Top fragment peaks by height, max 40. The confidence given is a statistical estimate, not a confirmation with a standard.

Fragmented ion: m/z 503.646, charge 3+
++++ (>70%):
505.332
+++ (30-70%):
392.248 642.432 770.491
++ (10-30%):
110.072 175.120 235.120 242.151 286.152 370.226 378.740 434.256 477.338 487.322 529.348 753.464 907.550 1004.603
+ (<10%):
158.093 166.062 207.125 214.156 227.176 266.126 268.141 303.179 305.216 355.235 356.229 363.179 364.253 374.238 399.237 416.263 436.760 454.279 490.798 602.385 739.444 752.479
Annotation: y1 +R 175.120, y2 +Q 303.179, y3 +L 416.263, y4 +L 529.348, y5 +L 642.432, y6 +Q 770.491, y7 +H 907.550, y7(2+) 454.279, y8 +P 1004.603, b1 +[TMTpro]-S 392.248, b2 +L 505.332, b3 +P 602.385, b4 +H 739.444, b4(2+) 370.226, b5(2+) +Q 434.256, b6(2+) +L 490.798, y1-NH3 158.093, y2-NH3 286.152, y3-NH3 399.237, y6-NH3 753.464, b2-H2O 487.322, a1 364.253, a2 477.338, PH-CO internal 207.125, QL-CO internal 214.156, LL internal 227.176, PH internal 235.120, QL internal 242.151, HQ internal 266.126, QLL internal 355.235, PHQ internal 363.179, imm. H 110.072, tag ion 305.216
Peptide call: [TMTpro]-SLPHQLLLQR
Confidence: secure, 99%
Monoisotopic mass: 1507.9159 Da
Explained intensity: 92%
Bonds covered: 9 of 9
Protein match: SH3 and multiple ankyrin repeat domains protein 3 (Shank3, Q4ACU6)
Location: 394-403
Taxon: Mus musculus
Measured neutral mass: 1507.916 Da
Order not shown by the fragments: none

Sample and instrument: The sample comes from Mus musculus. Experimental condition: strain: Ts65Dn x B6C3F1 offspring; material: cerebral cortex synaptic fraction; extract: Triton-insoluble synaptic fraction. The protease here was trypsin. The experiment used Orbitrap Fusion as its mass spectrometer.